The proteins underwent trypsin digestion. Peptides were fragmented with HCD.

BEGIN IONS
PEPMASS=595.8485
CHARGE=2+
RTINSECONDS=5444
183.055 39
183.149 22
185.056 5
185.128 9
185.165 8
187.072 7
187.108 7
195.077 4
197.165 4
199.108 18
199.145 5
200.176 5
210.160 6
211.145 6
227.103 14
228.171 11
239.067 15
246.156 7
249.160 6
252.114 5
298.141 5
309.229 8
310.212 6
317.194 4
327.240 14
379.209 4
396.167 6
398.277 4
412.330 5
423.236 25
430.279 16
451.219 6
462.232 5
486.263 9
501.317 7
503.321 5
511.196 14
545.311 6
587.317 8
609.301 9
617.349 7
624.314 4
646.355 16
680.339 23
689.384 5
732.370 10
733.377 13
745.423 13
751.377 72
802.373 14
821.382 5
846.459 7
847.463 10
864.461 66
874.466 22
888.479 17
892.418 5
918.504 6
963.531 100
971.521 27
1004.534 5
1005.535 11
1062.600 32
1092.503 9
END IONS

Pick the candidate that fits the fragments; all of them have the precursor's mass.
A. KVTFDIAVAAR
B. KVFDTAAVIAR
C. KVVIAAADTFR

C. Matching b and y ions: 5 for A, 5 for B and 9 for C.

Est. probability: 99%
Fragment assignments: 423.24: y3, 609.30: y5, 680.34: y6, 751.38: y7, 864.46: y8, 963.53: y9, 1062.60: y10, 228.17: b2, 327.24: b3, 210.16: b2-H2O, 211.15: b2-NH3, 309.23: b3-H2O, 310.21: b3-NH3, 200.18: a2, 185.13: internal IA, 187.07: internal AD, 199.15: internal VV